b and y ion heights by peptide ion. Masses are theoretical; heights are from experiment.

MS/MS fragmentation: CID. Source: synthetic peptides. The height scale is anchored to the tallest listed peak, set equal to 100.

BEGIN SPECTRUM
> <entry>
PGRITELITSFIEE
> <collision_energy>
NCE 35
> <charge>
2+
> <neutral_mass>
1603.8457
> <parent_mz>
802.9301
|m/z (Th)|I|ion|
|---:|---:|---:|
|277.103|7|y2|
|311.183|4|b3|
|384.224|2|b7++|
|390.187|13|y3|
|424.267|4|b4|
|440.766|5|b8++|
|491.290|7|b9++|
|525.314|18|b5|
|534.806|10|b10++|
|537.255|12|y4|
|608.340|44|b11++|
|624.288|9|y5|
|654.357|29|b6|
|664.882|36|b12++|
|725.335|32|y6|
|725.893|9|y12++|
|729.404|94|b13++|
|754.404|5|y13++|
|767.441|35|b7|
|838.419|8|y7|
|880.525|100|b8|
|951.503|8|y8|
|981.573|36|b9|
|1068.605|27|b10|
|1080.546|3|y9|
|1181.594|2|y10|
|1215.673|55|b11|
|1294.678|2|y11|
|1328.757|45|b12|
|1457.800|3|b13|
END SPECTRUM

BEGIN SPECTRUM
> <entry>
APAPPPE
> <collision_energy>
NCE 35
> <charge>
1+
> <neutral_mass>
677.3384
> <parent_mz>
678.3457
|m/z (Th)|I|ion|
|---:|---:|---:|
|245.113|9|y2|
|342.166|29|y3|
|434.240|2|b5|
|439.219|100|y4|
|510.256|12|y5|
|607.309|1|y6|
END SPECTRUM

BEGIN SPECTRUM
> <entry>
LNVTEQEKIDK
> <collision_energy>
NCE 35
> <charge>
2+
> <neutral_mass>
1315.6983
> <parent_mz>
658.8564
|m/z (Th)|I|ion|
|---:|---:|---:|
|228.134|34|b2|
|262.140|18|y2|
|327.203|15|b3|
|375.224|16|y3|
|380.714|2|y6++|
|428.250|8|b4|
|445.235|4|y7++|
|471.748|4|b8++|
|495.759|8|y8++|
|503.319|25|y4|
|528.290|6|b9++|
|545.293|72|y9++|
|557.293|9|b5|
|585.804|12|b10++|
|602.314|49|y10++|
|632.361|21|y5|
|685.352|5|b6|
|760.420|21|y6|
|814.394|11|b7|
|889.463|35|y7|
|942.489|12|b8|
|990.510|100|y8|
|1055.573|23|b9|
|1089.579|28|y9|
|1170.600|31|b10|
|1203.622|3|y10|
END SPECTRUM

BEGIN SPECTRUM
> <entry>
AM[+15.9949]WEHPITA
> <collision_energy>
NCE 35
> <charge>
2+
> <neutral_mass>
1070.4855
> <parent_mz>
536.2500
|m/z (Th)|I|ion|
|---:|---:|---:|
|191.103|13|y2|
|219.080|9|b2|
|401.239|14|y4|
|405.159|7|b3|
|427.214|12|y7++|
|441.202|11|b7++|
|491.726|100|b8++|
|500.731|9|y8++|
|667.341|6|y6|
|671.261|17|b5|
|853.420|46|y7|
|881.397|39|b7|
|982.445|2|b8|
END SPECTRUM

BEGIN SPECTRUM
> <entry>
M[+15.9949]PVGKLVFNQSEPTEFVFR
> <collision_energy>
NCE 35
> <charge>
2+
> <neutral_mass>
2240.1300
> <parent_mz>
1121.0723
|m/z (Th)|I|ion|
|---:|---:|---:|
|565.805|8|b10++|
|568.324|8|y4|
|677.325|4|y11++|
|741.433|8|b7|
|895.467|44|y7|
|910.948|4|b16++|
|920.983|4|y15++|
|949.494|28|y16++|
|999.028|12|y17++|
|1002.544|8|b9|
|1024.510|16|y8|
|1034.016|4|b18++|
|1047.555|8|y18++|
|1111.542|100|y9|
|1217.635|8|b11|
|1239.600|28|y10|
|1346.677|16|b12|
|1353.643|16|y11|
|1500.712|44|y12|
|1599.780|32|y13|
|1712.864|20|y14|
|1897.981|12|y16|
END SPECTRUM

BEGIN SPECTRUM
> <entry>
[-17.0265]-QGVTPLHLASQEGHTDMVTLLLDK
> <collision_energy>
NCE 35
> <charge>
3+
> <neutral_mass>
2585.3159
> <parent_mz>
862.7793
|m/z (Th)|I|ion|
|---:|---:|---:|
|262.140|7|y2|
|268.129|3|b3|
|351.723|3|y6++|
|369.177|16|b4|
|375.224|17|y3|
|401.258|1|y7++|
|450.751|2|b9++|
|466.230|14|b5|
|488.308|17|y4|
|494.267|3|b10++|
|524.291|2|y9++|
|558.296|2|b11++|
|574.815|14|y10++|
|579.314|9|b6|
|601.392|13|y5|
|622.817|3|b12++|
|643.345|20|y11++|
|651.328|4|b13++|
|671.855|26|y12++|
|702.440|24|y6|
|716.373|51|b7|
|719.857|40|b14++|
|736.377|12|y13++|
|770.381|35|b15++|
|800.406|13|y14++|
|801.508|27|y7|
|827.895|39|b16++|
|829.457|47|b8|
|843.922|47|y15++|
|879.441|61|y16++|
|893.415|27|b17++|
|900.494|26|b9|
|932.549|27|y8|
|935.983|96|y17++|
|942.949|26|b18++|
|987.526|11|b10|
|993.473|26|b19++|
|1004.512|96|y18++|
|1047.575|45|y9|
|1050.015|28|b20++|
|1061.054|19|y19++|
|1106.557|38|b21++|
|1109.580|100|y20++|
|1115.584|10|b11|
|1148.623|49|y10|
|1160.104|4|y21++|
|1163.099|10|b22++|
|1209.639|2|y22++|
|1220.612|32|b23++|
|1238.149|3|y23++|
|1244.627|28|b12|
|1285.682|7|y11|
|1301.648|26|b13|
|1342.703|11|y12|
|1438.707|3|b14|
|1471.746|4|y13|
|1539.755|1|b15|
|1686.837|1|y15|
|1757.874|2|y16|
END SPECTRUM

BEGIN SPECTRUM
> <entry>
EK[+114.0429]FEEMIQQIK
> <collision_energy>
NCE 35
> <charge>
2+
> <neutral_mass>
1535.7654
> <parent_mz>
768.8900
|m/z (Th)|I|ion|
|---:|---:|---:|
|260.197|12|y2|
|315.203|6|y5++|
|372.188|18|b2|
|388.255|18|y3|
|389.174|18|b5++|
|445.244|2|y7++|
|454.695|3|b6++|
|511.237|1|b7++|
|516.314|49|y4|
|519.256|16|b3|
|575.266|4|b8++|
|583.300|2|y9++|
|629.398|43|y5|
|639.295|6|b9++|
|648.299|15|b4|
|695.837|13|b10++|
|704.369|22|y10++|
|760.439|100|y6|
|777.341|4|b5|
|889.481|44|y7|
|908.382|7|b6|
|1018.524|46|y8|
|1021.466|14|b7|
|1149.525|8|b8|
|1165.592|89|y9|
|1277.583|7|b9|
|1390.667|68|b10|
|1407.730|6|y10|
END SPECTRUM

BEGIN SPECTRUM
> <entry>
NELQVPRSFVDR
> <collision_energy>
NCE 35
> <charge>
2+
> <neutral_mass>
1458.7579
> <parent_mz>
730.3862
|m/z (Th)|I|ion|
|---:|---:|---:|
|244.093|7|b2|
|290.146|1|y2|
|357.177|12|b3|
|389.214|2|y3|
|438.738|6|y7++|
|485.235|5|b4|
|488.272|3|y8++|
|536.283|3|y4|
|552.301|4|y9++|
|584.304|5|b5|
|585.817|2|b10++|
|608.844|100|y10++|
|623.315|11|y5|
|643.330|1|b11++|
|673.365|5|y11++|
|681.357|2|b6|
|837.458|5|b7|
|876.469|4|y7|
|924.490|2|b8|
|1071.558|3|b9|
|1170.627|4|b10|
|1285.654|75|b11|
END SPECTRUM

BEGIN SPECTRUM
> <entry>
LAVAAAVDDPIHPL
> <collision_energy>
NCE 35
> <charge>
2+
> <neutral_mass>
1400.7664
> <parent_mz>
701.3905
|m/z (Th)|I|ion|
|---:|---:|---:|
|229.155|9|y2|
|284.197|6|b3|
|355.234|8|b4|
|366.214|13|y3|
|426.271|20|b5|
|453.240|2|y8++|
|479.298|2|y4|
|497.308|51|b6|
|524.277|2|y10++|
|559.796|3|y11++|
|576.350|72|y5|
|587.317|2|b12++|
|596.377|53|b7|
|609.330|20|y12++|
|635.843|8|b13++|
|644.848|1|y13++|
|691.377|24|y6|
|711.404|9|b8|
|806.404|100|y7|
|826.430|52|b9|
|905.473|73|y8|
|923.483|2|b10|
|976.510|64|y9|
|1036.567|16|b11|
|1047.547|30|y10|
|1118.584|16|y11|
|1173.626|21|b12|
|1217.652|1|y12|
END SPECTRUM

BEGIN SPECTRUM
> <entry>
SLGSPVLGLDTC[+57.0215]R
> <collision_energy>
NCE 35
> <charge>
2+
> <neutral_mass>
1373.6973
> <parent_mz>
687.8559
|m/z (Th)|I|ion|
|---:|---:|---:|
|201.123|3|b2|
|258.145|3|b3|
|335.150|2|y2|
|345.177|12|b4|
|436.197|11|y3|
|442.230|2|b5|
|515.771|50|y9++|
|541.298|11|b6|
|551.224|23|y4|
|559.287|10|y10++|
|587.798|15|y11++|
|644.340|5|y12++|
|654.382|17|b7|
|664.308|11|y5|
|711.404|3|b8|
|721.330|79|y6|
|824.488|7|b9|
|834.414|42|y7|
|933.482|6|y8|
|939.515|6|b10|
|1030.535|100|y9|
|1117.567|5|y10|
|1174.589|35|y11|
|1200.593|2|b12|
END SPECTRUM